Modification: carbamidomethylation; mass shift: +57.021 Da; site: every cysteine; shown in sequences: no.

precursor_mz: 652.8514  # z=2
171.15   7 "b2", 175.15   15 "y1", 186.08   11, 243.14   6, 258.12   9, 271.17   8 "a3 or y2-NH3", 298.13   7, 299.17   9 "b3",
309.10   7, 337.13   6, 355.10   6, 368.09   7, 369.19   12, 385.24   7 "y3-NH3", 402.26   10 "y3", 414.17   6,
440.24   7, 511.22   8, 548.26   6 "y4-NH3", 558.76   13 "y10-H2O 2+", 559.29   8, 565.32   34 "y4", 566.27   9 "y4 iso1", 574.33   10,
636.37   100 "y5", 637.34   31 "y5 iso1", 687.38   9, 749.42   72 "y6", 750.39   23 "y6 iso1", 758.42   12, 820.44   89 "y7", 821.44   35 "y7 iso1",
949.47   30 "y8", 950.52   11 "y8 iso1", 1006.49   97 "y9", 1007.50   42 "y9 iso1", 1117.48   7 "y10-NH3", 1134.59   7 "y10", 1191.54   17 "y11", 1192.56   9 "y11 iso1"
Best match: LGQGEAIAYNLR (0.99)
Modifications: none
Molecular formula: C57H93N17O18
Theoretical neutral mass: 1303.6884 Da
Matched intensity: 84%
Backbone bonds with an ion: 10 of 11

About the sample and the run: The sample is from Trichodesmium erythraeum IMS101. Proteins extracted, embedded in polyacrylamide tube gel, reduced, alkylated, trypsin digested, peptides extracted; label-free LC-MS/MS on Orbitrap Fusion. Sample details: strain: IMS101. Digestion: trypsin. Data acquired on Orbitrap Fusion. Fragments were measured at unit resolution, so match them within 0.5 m/z.